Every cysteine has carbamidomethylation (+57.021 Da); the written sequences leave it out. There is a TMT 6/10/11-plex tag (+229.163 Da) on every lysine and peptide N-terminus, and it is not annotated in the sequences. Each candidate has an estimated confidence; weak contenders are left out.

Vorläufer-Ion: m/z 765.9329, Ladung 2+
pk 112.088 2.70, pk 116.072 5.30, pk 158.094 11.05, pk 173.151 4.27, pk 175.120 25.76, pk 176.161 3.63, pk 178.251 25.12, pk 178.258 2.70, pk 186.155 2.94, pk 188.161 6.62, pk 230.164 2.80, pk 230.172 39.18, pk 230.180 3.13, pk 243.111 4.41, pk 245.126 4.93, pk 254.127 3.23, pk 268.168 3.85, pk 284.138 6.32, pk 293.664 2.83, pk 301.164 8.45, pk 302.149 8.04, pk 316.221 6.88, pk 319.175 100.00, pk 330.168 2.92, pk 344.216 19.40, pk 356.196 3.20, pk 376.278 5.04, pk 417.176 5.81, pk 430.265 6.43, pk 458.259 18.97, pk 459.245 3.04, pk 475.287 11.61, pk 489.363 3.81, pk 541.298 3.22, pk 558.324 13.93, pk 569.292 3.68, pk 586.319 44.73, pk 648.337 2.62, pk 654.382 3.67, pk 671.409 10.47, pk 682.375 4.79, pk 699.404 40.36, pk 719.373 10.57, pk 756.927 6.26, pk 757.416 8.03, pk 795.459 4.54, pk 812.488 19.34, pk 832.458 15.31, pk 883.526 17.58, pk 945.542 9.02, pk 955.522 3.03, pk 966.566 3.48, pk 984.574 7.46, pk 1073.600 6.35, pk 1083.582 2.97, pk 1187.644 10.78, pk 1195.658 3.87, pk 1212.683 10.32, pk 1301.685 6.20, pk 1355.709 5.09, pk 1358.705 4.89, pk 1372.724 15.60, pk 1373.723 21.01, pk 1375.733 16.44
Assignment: NNQIIATLDGSR, firm, 99%
Formula: C61[13C]4H112N19[15N]O22; Intensity explained: 75%; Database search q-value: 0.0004; Observed mass: 1529.851 Da; Order not shown by the fragments: L8-D9, G10-S11
Fragment annotation: y3 319.175, b3 586.319, b4 699.404, whole tag 230.172, y1 175.120, b1 344.216, b5 812.488, b2 458.259, b6 883.526, y8 832.458, a3 558.324, y1-NH3 158.094, y11 1187.644, y7 719.373, a4 671.409, b9 1212.683, y9 945.542, y3-H2O 301.164, y3-NH3 302.149, prec-NH3(2+) 757.416, b7 984.574, a1 316.221, a2 430.265, y10 1073.600, prec-H2O(2+) 756.927, y4-NH3 417.176, y2-NH3 245.126, b4-NH3 682.375, b5-NH3 795.459, int NQ 243.111, b9-NH3 1195.658, b3-NH3 569.292, b7-H2O 966.566, int NQI 356.196, int TLD 330.168, imm. R-NH3 112.088, y6 648.337

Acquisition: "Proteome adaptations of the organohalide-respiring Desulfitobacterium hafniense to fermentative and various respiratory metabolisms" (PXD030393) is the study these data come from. This sample is of Desulfitobacterium hafniense DCB-2 origin. enzyme=trypsin. Spectra from Orbitrap Fusion Lumos, fragmentation method HCD.